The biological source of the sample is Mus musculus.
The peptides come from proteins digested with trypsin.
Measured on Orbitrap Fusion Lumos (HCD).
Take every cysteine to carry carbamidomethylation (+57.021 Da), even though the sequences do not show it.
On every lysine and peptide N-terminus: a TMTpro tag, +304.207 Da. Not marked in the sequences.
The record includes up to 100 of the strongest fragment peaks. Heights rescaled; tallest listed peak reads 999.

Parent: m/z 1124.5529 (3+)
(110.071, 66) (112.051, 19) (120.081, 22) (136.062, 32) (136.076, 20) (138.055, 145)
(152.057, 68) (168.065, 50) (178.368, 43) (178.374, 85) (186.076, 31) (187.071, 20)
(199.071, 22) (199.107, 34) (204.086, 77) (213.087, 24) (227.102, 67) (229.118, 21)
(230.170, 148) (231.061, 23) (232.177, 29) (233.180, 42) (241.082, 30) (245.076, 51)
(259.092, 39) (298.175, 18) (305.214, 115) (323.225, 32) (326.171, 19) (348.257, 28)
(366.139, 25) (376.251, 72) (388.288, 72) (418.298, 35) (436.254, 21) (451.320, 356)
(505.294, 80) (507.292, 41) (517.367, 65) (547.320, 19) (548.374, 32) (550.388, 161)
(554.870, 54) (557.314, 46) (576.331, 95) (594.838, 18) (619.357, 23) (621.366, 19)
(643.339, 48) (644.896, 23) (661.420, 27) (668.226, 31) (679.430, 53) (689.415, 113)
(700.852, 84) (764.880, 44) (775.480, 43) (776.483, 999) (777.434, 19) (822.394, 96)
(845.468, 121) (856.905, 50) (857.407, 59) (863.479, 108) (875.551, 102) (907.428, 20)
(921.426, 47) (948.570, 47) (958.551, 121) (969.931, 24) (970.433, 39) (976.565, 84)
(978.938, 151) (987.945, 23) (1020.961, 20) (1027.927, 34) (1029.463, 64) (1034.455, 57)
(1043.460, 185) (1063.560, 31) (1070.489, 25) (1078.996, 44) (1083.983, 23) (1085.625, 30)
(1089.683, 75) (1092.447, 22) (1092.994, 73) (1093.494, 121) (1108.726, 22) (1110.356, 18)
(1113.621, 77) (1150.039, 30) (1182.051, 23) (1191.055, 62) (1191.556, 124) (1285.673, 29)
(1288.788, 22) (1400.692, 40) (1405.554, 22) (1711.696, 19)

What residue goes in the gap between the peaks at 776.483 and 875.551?
The observed gap, 99.068, agrees with the residue mass of valine (V), 99.068.

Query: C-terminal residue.
Lysine (K).

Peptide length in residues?
Its length is 25 residues.

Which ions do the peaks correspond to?
451.32 -> y1, 550.39 -> y2, 679.43 -> y3, 776.48 -> y4, 875.55 -> y5, 1089.68 -> y7, 376.25 -> b1, 505.29 -> b2, 576.33 -> b3, 689.42 -> b4, 863.48 -> b6, 976.57 -> b7, 1113.62 -> b8, 557.31 -> b8++, 1285.67 -> b10, 643.34 -> b10++, 1400.69 -> b11, 700.85 -> b11++, 764.88 -> b12++, 822.39 -> b13++, 1027.93 -> b16++, 1092.45 -> b17++, 661.42 -> y3-H2O, 845.47 -> b6-H2O, 958.55 -> b7-H2O, 856.91 -> b14-H3PO4++, 921.43 -> b15-H3PO4++, 978.94 -> b16-H3PO4++, 1043.46 -> b17-H3PO4++, 1092.99 -> b18-H3PO4++, 348.26 -> a1, 948.57 -> a7, 1085.63 -> a8, 199.11 -> internal-PE-CO, 227.10 -> internal-PE, 229.12 -> internal-EV, 231.06 -> internal-DD, 245.08 -> internal-ED, 298.18 -> internal-TVP, 326.17 -> internal-VPE, 110.07 -> immonium H, 305.21 -> intact tag, 857.41 -> b14-H3PO4++ 13C, 1093.49 -> b18-H3PO4++ 13C

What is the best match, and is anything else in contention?
AEALSSLHGDDQDS[Phospho]EDEVLTVPEVK
Confidence: 99%
Alternatives: none

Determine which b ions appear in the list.
b1, b2, b3, b4, b6, b7, b8, b10, b11, b12, b13, b16 and b17.

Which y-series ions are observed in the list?
y1, y2, y3, y4, y5 and y7.

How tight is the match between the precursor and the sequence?
From the calculated m/z, 1124.5511, an error of +1.6 ppm follows.

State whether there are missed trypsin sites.
None.